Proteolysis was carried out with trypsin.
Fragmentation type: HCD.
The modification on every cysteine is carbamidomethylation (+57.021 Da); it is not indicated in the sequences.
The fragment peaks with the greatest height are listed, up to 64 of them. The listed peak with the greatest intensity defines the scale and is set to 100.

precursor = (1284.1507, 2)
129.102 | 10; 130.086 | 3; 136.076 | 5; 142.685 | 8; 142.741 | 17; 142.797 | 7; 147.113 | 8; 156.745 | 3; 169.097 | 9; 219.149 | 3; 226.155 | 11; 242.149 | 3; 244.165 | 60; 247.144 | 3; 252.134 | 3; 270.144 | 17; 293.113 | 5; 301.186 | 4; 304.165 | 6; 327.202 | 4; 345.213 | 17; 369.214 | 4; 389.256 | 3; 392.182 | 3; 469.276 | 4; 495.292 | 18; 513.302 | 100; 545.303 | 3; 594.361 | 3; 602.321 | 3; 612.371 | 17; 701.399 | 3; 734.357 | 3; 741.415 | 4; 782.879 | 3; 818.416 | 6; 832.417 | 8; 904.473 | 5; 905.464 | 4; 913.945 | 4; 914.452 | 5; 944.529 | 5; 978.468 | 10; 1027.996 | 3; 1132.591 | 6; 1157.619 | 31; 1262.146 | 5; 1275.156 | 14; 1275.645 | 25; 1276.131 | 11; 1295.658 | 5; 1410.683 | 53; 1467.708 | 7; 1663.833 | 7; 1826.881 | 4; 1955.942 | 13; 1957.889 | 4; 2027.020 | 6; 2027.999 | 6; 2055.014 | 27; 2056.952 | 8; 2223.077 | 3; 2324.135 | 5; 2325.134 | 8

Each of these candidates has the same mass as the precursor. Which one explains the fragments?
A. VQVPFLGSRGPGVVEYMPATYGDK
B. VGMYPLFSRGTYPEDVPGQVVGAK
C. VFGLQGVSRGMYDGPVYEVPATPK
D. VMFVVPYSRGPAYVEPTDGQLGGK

C, i.e. VFGLQGVSRGMYDGPVYEVPATPK. Number of matched b and y ions: 5 for A, 1 for B, 30 for C and 1 for D.

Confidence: 0.99
Interpreted peaks:
mz,ion
129.10,y1-18
130.09,y1-17
136.08,imm(Y)
147.11,y1
169.10,internal PA
219.15,a2
226.16,y2-18
242.15,internal LQ
244.17,y2
247.14,b2
252.13,internal PAT-18
270.14,internal PAT
293.11,internal YE
304.17,b3
327.20,y3-18
345.21,y3
369.21,internal VPAT
392.18,internal VYE
495.29,y5-18
513.30,y5
545.30,b5
594.36,y6-18
602.32,b6
612.37,y6
701.40,b7
734.36,b14^2
741.42,y7
782.88,b15^2
832.42,b16^2
904.47,y8
913.95,b17^2
914.45,b17^2 isotope
944.53,b9
978.47,b18^2
1028.00,b19^2
1132.59,b11
1157.62,y11
1275.16,precursor-18^2
1275.65,precursor-17^2
1295.66,b12
1410.68,b13
1467.71,b14
1663.83,b16
1826.88,b17
1955.94,b18
2055.01,b19
2223.08,b21
2324.14,b22
2325.13,b22 isotope